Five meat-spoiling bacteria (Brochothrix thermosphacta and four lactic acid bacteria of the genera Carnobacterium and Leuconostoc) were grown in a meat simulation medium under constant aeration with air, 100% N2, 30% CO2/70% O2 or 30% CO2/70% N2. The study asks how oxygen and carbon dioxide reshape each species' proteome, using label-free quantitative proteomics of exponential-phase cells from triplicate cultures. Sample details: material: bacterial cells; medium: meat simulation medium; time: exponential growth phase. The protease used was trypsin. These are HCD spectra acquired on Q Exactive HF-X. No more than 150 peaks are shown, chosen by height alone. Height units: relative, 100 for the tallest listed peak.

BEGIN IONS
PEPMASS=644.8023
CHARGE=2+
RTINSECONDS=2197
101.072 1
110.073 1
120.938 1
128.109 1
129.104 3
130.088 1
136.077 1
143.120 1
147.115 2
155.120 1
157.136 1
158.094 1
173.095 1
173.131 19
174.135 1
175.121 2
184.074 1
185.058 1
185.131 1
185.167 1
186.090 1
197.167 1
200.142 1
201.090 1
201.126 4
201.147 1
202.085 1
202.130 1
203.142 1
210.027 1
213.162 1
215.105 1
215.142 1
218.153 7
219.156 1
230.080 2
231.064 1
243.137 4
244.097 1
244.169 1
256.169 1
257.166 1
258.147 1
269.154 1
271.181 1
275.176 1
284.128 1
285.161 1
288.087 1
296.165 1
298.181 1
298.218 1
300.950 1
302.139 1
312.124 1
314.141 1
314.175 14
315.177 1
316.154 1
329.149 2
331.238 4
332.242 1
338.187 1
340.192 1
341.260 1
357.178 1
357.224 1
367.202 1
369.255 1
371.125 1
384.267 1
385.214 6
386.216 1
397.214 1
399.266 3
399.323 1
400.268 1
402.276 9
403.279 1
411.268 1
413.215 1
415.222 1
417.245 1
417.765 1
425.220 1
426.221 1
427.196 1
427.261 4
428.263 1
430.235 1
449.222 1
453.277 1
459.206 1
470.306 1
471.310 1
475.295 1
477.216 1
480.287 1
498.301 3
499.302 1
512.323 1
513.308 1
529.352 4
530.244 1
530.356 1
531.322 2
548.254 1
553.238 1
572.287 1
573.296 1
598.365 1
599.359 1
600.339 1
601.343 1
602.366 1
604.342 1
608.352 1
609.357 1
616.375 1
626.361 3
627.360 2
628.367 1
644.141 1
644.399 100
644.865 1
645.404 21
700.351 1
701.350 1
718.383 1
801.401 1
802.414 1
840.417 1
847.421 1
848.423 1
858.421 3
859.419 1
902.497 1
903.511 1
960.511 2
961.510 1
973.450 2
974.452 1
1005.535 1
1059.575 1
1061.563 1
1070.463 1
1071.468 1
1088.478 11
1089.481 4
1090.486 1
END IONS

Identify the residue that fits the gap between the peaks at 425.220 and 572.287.
The spacing comes out at 147.067. That corresponds to phenylalanine (F), residue mass 147.068.

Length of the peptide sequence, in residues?
Peptide length = 11 residues.

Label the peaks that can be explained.
- 175.121: y1 +R
- 338.187: y2 +Y
- 425.220: y3 +S
- 572.287: y4 +F
- 700.351: y5 +Q
- 801.401: y6 +T
- 858.421: y7 +G
- 973.450: y8 +D
- 1088.478: y9 +D
- 201.126: b2 +TV
- 316.154: b3 +D
- 158.094: y1-NH3
- 840.417: y7-H2O
- 1070.463: y9-H2O
- 173.131: a2
- 288.087: int. DDG
- 101.072: immonium Q
- 136.077: immonium Y
- 174.135: a2 13C
- 202.130: b2 13C
- 426.221: y3 13C
- 573.296: y4 13C
- 701.350: y5 13C
- 859.419: y7 13C
- 974.452: y8 13C
- 1071.468: y9-H2O 13C
- 1089.481: y9 13C
- 1090.486: y9 13C2

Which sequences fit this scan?
TVDDGTQFSYR (prob. 0.99)

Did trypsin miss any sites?
None.

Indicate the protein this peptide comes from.
Glycosyl hydrolase family 8 (MX635_02195, A0AAW8RC72, Carnobacterium divergens), residues 133 to 143; number of other genes with the same peptide: 1.

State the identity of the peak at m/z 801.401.
The identity of the m/z 801.401 peak is y6: the last 6 residues (TQFSYR), charge 1+.